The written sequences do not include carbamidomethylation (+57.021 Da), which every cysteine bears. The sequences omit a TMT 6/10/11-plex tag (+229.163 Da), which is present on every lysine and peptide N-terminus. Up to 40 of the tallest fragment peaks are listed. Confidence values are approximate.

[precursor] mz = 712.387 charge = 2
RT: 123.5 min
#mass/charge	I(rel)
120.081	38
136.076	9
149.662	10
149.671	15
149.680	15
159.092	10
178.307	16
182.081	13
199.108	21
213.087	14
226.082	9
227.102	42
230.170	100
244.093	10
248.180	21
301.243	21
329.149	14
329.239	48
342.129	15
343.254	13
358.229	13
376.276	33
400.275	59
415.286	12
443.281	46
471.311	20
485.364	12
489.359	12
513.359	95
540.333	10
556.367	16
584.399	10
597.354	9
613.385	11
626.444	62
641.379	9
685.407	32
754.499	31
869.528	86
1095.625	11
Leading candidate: VALLQDPEFY (99%)
Modified residues: only the fixed ones | Chemical formula: C65[13C]4H103N12[15N]O19 | Calculated mass: 1422.7598 Da | Share of listed intensity explained: 67% | Cleavages seen: 8 of 9 | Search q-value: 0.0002
Labelled peaks: y1 (182.081); y2 (329.149); b1 (329.239); b2 (400.275); b3 (513.359); b4 (626.444); b5 (754.499); b6 (869.528); b8 (1095.625); a1 (301.243); a3 (485.364); int(PE-CO) (199.108); int(DP) (213.087); int(PE) (227.102); int(QD) (244.093); int(DPE) (342.129); F immonium (120.081); Y immonium (136.076); whole tag (230.170)

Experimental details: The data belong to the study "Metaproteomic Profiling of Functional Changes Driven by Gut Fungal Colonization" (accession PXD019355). The sample is from Mus musculus. Sample details: material: jejunal tissue. Cleaved with trypsin. Which instrument and fragmentation? Orbitrap Fusion Lumos and HCD.